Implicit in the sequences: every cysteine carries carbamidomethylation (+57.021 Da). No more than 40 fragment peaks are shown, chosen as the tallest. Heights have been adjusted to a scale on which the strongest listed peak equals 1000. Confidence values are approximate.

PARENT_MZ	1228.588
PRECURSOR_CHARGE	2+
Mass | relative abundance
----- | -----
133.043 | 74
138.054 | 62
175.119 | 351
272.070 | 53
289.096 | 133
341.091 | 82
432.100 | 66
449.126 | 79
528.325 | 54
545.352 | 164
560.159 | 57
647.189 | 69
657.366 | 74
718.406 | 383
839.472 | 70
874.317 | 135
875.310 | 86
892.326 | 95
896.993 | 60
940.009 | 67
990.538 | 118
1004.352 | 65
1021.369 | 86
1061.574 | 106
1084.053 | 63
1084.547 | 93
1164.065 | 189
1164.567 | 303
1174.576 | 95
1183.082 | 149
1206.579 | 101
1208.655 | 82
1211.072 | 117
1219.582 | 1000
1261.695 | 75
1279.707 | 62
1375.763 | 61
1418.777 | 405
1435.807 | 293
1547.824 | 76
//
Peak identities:
y1 175.119
y4 545.352
y12 1435.807
y12^2 718.406
y14^2 839.472
y16^2 940.009
y18^2 1084.053
y19^2 1164.065
b7 892.326
b8 1021.369
y4-17 528.325
y5-17 657.366
y8-17 990.538
y9-17 1061.574
y12-17 1418.777
y13-17 1547.824
b2-18 272.070
b3-18 432.100
b4-18 560.159
b5-18 647.189
b7-18 874.317
b7-17 875.310
b8-17 1004.352
precursor-18^2 1219.582
int(CQ) 289.096
int(CCQ) 449.126
C(cam) immonium 133.043
y18^2+i 1084.547
y19^2+i 1164.567
Possible identities:
1. ECCQSNLEPLFAGYIETLRR (90%)
Elemental formula: C105H166N30O34S2
Monoisotopic mass: 2455.1624 Da
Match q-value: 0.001
Protein match: Keratin, type II cuticular Hb3 (KRT83, P78385)
Protein's organism: Homo sapiens
Neutral mass: 2455.161 Da
Stretches of unproven order: C3-Q4, S5-N6, P9-E16, T17-R19

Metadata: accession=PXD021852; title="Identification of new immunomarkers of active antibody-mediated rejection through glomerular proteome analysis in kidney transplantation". The sample is from Homo sapiens. The sample: material: laser-microdissected glomeruli from FFPE kidney allograft biopsy. The enzyme used for digestion was trypsin. Mass spectrometer used: Orbitrap Fusion Lumos.